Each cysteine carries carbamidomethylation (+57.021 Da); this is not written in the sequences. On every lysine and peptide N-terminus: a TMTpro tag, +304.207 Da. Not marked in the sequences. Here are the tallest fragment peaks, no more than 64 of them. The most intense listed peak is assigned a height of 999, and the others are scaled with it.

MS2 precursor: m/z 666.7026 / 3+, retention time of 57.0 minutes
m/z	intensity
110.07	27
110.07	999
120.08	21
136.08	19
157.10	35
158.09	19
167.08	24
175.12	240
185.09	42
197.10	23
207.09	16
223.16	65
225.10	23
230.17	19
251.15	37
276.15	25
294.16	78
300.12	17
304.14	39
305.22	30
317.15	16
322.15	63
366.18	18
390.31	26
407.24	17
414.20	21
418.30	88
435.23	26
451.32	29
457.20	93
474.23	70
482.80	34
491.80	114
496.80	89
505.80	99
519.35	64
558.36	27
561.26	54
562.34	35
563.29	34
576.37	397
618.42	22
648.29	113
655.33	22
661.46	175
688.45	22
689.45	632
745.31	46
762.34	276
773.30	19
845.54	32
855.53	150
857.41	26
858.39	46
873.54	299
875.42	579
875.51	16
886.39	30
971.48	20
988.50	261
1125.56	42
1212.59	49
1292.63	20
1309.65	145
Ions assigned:
ion	m/z
y1	175.12
y4	474.23
y5	561.26
y6	648.29
y7	762.34
y8	875.42
y9	988.50
y10	1125.56
y10(2+)	563.29
y11	1212.59
y12	1309.65
y12(2+)	655.33
b1	418.30
b2	519.35
b3	576.37
b4	689.45
b6	873.54
b7(2+)	505.80
b8(2+)	562.34
y1-NH3	158.09
y4-NH3	457.20
y7-NH3	745.31
y8-H2O	857.41
y8-NH3	858.39
y9-NH3	971.48
y12-NH3	1292.63
b3-H2O	558.36
b6-H2O	855.53
b7-H2O(2+)	496.80
a1	390.31
a4	661.46
a6	845.54
internal PS-CO	157.10
internal PS-H2O	167.08
internal PS	185.09
internal SH-CO	197.10
internal SH-H2O	207.09
internal HI-CO	223.16
internal SH	225.10
internal HI	251.15
internal PSD	300.12
internal PSH-H2O	304.14
internal PSH	322.15
internal IPSH	435.23
immonium H	110.07
cleaved tag	305.22
Match: LTGIPSHILNSSPSDR
Est. probability: 99%
Modifications: only the fixed ones
Chemical formula: C80[13C]7H145N23[15N]2O28
Precursor mass error: -0.3 ppm
Matched intensity: 91%
Cleavages seen: 13 of 15
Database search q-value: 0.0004
From protein: Death domain-containing protein CRADD (CRADD, P78560)
Location: 103-118
Organism: Homo sapiens
Precursor neutral mass: 1997.086 Da
Stretches of unproven order: P13-D15

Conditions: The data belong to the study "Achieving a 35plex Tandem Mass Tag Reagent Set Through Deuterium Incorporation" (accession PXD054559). Organism: Homo sapiens. Sample conditions: material: cells. Enzymatic digestion was performed using trypsin. Fragmentation was carried out by HCD.